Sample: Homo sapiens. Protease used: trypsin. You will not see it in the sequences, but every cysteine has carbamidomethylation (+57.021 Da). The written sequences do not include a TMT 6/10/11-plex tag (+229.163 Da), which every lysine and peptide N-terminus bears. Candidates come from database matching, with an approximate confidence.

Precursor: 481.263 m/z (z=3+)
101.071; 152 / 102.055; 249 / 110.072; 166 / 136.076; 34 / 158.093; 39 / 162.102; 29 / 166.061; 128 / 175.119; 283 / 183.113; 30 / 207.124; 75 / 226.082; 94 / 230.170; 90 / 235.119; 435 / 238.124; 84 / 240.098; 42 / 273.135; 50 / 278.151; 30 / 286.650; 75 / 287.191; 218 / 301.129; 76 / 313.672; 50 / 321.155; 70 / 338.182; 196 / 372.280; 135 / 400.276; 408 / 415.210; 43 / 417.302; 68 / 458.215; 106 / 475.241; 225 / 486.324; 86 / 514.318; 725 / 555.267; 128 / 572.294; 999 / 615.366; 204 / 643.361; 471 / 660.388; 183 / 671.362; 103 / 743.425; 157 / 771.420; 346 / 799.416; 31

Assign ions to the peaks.
175.119 -> y1+ +R, 338.182 -> y2+ +Y, 475.241 -> y3+ +H, 238.124 -> y3++, 572.294 -> y4+ +P, 286.650 -> y4++, 671.362 -> y5+ +V, 799.416 -> y6+ +Q, 287.191 -> b1+ +G, 400.276 -> b2+ +L, 514.318 -> b3+ +N, 643.361 -> b4+ +E, 771.420 -> b5+ +Q, 158.093 -> y1-NH3+, 321.155 -> y2-NH3+, 458.215 -> y3-NH3+, 555.267 -> y4-NH3+, 372.280 -> a2+, 486.324 -> a3+, 615.366 -> a4+, 743.425 -> a5+, 207.124 -> int(PH-CO), 235.119 -> int(PH), 273.135 -> int(HY-CO), 301.129 -> int(HY), 101.071 -> imm Q, 102.055 -> imm E, 110.072 -> imm H, 136.076 -> imm Y, 230.170 -> whole tag

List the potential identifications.
GLNEQVPHYR - near certain

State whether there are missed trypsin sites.
It has none.

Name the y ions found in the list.
y1, y2, y3, y4, y5 and y6.

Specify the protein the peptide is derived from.
Casein kinase II subunit beta (CSNK2B, P67870), residues 38 to 47.